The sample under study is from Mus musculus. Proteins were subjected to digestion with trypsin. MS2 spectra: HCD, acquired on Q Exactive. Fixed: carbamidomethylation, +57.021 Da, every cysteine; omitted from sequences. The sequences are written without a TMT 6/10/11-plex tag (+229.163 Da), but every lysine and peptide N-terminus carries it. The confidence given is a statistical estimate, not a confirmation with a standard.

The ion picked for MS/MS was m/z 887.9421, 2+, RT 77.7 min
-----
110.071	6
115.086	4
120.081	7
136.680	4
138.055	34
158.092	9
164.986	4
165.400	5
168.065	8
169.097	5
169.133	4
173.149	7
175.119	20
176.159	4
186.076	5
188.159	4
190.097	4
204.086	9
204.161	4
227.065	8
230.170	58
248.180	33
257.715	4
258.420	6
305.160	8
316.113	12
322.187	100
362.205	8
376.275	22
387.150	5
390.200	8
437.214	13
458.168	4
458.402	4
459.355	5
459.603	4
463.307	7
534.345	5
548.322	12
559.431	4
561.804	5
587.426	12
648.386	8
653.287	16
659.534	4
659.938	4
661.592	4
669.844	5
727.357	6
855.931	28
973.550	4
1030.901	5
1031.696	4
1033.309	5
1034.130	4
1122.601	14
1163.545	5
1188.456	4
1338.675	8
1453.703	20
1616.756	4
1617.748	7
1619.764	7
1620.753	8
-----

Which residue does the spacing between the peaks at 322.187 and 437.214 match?
gap=115.027; residue=aspartate (D); residue mass=115.027

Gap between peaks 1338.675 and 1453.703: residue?
Delta = 115.028; match: aspartate (D) (residue mass 115.027).

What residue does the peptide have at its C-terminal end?
That is arginine (R).

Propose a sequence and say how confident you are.
1. KTGMMDTDDFR, probability 0.99

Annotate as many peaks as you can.
* 120.08 = Imm-F
* 158.09 = y1-NH3+
* 175.12 = y1+
* 230.17 = tag ion
* 305.16 = y2-NH3+
* 322.19 = y2+
* 437.21 = y3+
* 559.43 = a1+
* 561.80 = b6++
* 587.43 = b1+
* 653.29 = y5+
* 669.84 = b8++
* 727.36 = b9++
* 1122.60 = b6+
* 1188.46 = y10+
* 1338.68 = b8+
* 1453.70 = b9+

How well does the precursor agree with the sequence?
That is an error of -5.6 ppm, since the calculated m/z is 887.9470.

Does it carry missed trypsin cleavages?
No cut occurred after K1, so the count is 1.

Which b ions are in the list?
b1, b6, b8 and b9.

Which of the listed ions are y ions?
y1, y2, y3, y5 and y10.